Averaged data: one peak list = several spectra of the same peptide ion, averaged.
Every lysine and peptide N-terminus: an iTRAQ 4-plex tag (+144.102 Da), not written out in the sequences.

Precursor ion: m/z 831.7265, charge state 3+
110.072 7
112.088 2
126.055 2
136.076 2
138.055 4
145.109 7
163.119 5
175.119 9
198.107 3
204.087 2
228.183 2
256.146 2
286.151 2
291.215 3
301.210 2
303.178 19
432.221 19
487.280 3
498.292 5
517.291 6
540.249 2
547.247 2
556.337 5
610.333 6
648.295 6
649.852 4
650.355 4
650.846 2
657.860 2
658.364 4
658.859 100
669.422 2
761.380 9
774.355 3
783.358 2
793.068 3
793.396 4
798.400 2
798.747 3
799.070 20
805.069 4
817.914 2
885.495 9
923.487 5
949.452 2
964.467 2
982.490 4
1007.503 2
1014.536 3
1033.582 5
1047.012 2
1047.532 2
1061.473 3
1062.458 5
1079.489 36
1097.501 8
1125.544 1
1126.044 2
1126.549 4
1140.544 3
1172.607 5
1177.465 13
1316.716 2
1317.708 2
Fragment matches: y1 (175.12), y2 (303.18), y3 (432.22), y4 (547.25), y5 (648.30), y6 (761.38), y7 (1033.58), y7^2 (517.29), y8^2 (610.33), y9 (1316.72), y9^2 (658.86), y14^2 (949.45), b1 (301.21), b8 (1177.47), y2-NH3 (286.15), y9-H2O^2 (649.85), b3-H3PO4 (498.29), b7-H3PO4 (964.47), b8-H3PO4 (1079.49), b8-H3PO4^2 (540.25), b11-H3PO4^2 (817.91), b14-H3PO4^2 (982.49), b15-H3PO4^2 (1047.01), precursor-H3PO4^3 (799.07), int(PWK) (556.34), int(PWKI) (669.42), int(PWKITD) (885.50), Imm-R-NH3 (112.09), Imm-Y (136.08), whole tag (145.11), y9-H2O^2 13C (650.36), y9-H2O^2 13C2 (650.85), y9 13C (1317.71)
Best match: RQS[Phospho]SSYEDPWKITDEQR (0.75); or RQSSS[Phospho]YEDPWKITDEQR (0.15); or RQSS[Phospho]SYEDPWKITDEQR (0.10)
Protein: RalBP1-associated Eps domain-containing protein 1 (Reps1, O54916); Protein positions: 270-286; Organism: Mus musculus

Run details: The material is from Mus musculus. Fragmentation = HCD.